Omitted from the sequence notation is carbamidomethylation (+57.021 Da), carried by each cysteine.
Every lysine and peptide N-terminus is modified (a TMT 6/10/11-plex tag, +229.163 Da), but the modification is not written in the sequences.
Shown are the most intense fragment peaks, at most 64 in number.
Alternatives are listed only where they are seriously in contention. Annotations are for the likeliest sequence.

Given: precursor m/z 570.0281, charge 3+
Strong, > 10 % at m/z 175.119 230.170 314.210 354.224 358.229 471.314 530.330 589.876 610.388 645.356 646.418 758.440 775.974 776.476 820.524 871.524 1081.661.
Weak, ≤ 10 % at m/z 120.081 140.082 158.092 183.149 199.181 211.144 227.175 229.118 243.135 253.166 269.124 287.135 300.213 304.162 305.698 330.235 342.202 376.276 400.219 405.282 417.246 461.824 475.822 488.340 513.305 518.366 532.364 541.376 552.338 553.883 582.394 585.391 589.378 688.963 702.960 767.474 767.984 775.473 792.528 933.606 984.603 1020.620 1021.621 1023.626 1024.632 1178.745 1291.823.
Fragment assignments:
y(1) +R: 175.119
y(2) +E: 304.162
y(3) +L: 417.246
y(4) +L: 530.330
y(5) +D: 645.356
y(6) +L: 758.440
y(7) +L: 871.524
y(8) +L: 984.603
y(9) +P: 1081.661
b(1) +Q: 358.229
b(2) +L: 471.314
b(3) 2+ +R: 314.210
b(6) 2+ +PLL: 475.822
b(7) 2+ +L: 532.364
b(8) +D: 1178.745
b(8) 2+: 589.876
b(9) +L: 1291.823
b(9) 2+: 646.418
b(10) 2+ +L: 702.960
b(11) 2+ +E: 767.474
y(1)-NH3: 158.092
y(2)-NH3: 287.135
y(3)-NH3: 400.219
y(4)-NH3: 513.305
b(3)-NH3: 610.388
b(3)-NH3 2+: 305.698
b(4)-NH3 2+: 354.224
b(5)-NH3: 820.524
b(6)-NH3: 933.606
a(1): 330.235
int PL-CO: 183.149
int LL-CO: 199.181
int PL: 211.144
int LL: 227.175
int LD: 229.118
int LE: 243.135
int LLD: 342.202
int PLLLD: 552.338
tag ion: 230.170
Proposed sequence: QLRPLLLDLLER
ID confidence: 0.99
Modified residues: only the fixed ones; Mass error: +0.9 ppm; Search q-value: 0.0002; Organism: Homo sapiens; Precursor neutral mass: 1707.062 Da; Residues the ladder does not order: none

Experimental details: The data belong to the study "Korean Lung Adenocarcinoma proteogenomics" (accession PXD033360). The analysed material came from Homo sapiens. The sample: material: lung tissue; clinical group: never-smoker lung adenocarcinoma without EGFR or ALK alteration; extract: tryptic peptides, high-pH reversed-phase fraction, global proteome; fraction: 24. The proteins had been digested by trypsin. Instrument: Q Exactive, HCD.